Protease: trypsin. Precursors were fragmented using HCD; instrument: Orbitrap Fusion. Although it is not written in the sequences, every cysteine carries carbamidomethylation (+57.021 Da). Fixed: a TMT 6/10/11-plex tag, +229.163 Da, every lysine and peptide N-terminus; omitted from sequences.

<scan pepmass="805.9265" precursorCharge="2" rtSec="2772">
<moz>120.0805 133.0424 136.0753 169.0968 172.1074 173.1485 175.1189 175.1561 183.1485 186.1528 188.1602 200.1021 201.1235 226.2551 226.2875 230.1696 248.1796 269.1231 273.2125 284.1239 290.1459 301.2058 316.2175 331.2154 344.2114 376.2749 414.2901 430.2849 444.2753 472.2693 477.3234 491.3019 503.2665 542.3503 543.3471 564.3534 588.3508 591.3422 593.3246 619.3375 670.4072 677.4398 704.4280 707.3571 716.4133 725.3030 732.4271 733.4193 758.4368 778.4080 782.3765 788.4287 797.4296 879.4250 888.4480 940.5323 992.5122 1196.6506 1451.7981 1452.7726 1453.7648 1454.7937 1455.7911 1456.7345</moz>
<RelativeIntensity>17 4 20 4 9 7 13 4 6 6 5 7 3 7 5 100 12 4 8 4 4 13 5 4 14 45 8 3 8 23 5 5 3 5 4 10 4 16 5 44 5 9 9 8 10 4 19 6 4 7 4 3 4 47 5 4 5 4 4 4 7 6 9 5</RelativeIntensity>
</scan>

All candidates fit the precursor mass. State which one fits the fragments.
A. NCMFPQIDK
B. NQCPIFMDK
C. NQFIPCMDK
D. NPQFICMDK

The answer is C. How many b and y ions does each candidate match? 3 for A, 4 for B, 9 for C and 4 for D.

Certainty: 0.99
Matched peaks: [(376.27, "y1"), (491.30, "y2"), (782.38, "y4"), (879.43, "y5"), (992.51, "y6"), (344.21, "b1"), (472.27, "b2"), (619.34, "b3"), (732.43, "b4"), (316.22, "a1"), (444.28, "a2"), (591.34, "a3"), (704.43, "a4"), (120.08, "imm(F)"), (133.04, "imm(C(cam))"), (230.17, "intact tag")]